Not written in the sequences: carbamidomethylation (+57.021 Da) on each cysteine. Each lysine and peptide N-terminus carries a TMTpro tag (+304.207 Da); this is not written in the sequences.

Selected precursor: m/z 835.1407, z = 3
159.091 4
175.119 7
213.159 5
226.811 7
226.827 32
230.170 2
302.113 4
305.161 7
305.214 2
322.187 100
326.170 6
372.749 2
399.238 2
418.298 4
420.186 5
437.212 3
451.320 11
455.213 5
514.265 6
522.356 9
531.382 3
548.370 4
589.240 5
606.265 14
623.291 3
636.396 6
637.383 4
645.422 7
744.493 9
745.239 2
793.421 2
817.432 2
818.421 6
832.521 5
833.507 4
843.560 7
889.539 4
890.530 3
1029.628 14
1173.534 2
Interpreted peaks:
ion	m/z
intact tag	305.214
internal PID	326.170
b1	418.298
y1	451.320
internal EPID	455.213
y2	522.356
b2	531.382
y3	636.396
b3	645.422
b4	744.493
y12-H2O 2+	793.421
y5	832.521
b5	843.560
y6	889.539
b7	1029.628
Likeliest peptide: IINVVGEPIDEMGPVNAK
Reliability: high, 99%
PTMs: only the fixed ones | Matched intensity: 29% | Bonds covered: 11 of 17 | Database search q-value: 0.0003 | Protein's organism: Bdellovibrio bacteriovorus | Measured neutral mass: 2502.400 Da | Stretches of unproven order: G6-E7, P8-M12, P14-V15

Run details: The sample material stems from Bdellovibrio bacteriovorus HD100. Recorded for this sample: strain: HD100 and K-12 MG1655; material: cell pellet; genotype: wild type; medium: Ca/HEPES buffer. The peptides come from proteins digested with trypsin. What were the spectra measured on? Orbitrap Fusion Lumos.